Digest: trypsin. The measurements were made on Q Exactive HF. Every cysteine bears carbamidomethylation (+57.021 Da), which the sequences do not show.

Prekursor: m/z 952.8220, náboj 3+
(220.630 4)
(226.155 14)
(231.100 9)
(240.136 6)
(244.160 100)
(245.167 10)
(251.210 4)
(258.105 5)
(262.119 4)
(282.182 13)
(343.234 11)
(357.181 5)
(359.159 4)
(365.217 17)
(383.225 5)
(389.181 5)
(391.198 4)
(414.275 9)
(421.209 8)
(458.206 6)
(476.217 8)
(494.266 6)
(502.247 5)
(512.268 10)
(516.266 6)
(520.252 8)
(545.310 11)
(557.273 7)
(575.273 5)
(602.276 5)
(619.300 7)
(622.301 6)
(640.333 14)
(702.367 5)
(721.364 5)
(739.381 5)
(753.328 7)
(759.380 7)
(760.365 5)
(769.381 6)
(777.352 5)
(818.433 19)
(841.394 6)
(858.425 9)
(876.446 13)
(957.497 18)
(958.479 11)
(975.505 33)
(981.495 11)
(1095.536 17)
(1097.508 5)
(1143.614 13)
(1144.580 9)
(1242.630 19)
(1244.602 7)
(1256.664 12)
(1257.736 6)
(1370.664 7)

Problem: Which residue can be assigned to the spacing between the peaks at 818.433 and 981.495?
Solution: The two peaks differ by 163.062; this matches tyrosine (Y), residue mass 163.063.

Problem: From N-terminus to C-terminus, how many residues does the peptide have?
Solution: It contains 25 residues.

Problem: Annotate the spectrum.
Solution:
| m/z | ion |
|---|---|
| 975.505 | b8 |
| 818.433 | y8 |
| 1242.630 | y11 |
| 957.497 | b8-H2O |
| 1095.536 | y10 |
| 226.155 | y2-H2O |
| 282.182 | int(PAL) |
| 1143.614 | b10 |
| 876.446 | b7 |
| 1256.664 | b11 |
| 545.310 | y5 |
| 958.479 | b8-NH3 |
| 981.495 | y9 |
| 343.234 | y3 |
| 512.268 | int(PALTE) |
| 858.425 | b7-H2O |
| 414.275 | y4 |
| 421.209 | b3 |
| 1370.664 | y12 |
| 759.380 | b6-H2O |
| 240.136 | b2-H2O |
| 760.365 | b6-NH3 |
| 383.225 | int(PALT) |
| 389.181 | int(SVMA) |
| 391.198 | int(YLN) |

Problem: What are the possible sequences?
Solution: EKYLNEVVPALTEQFNYSSVMAVPK (confidence 0.99)

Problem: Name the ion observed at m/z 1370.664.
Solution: You are looking at y12 at m/z 1370.664, which corresponds to the last 12 residues (QFNYSSVMAVPK), charge 1+.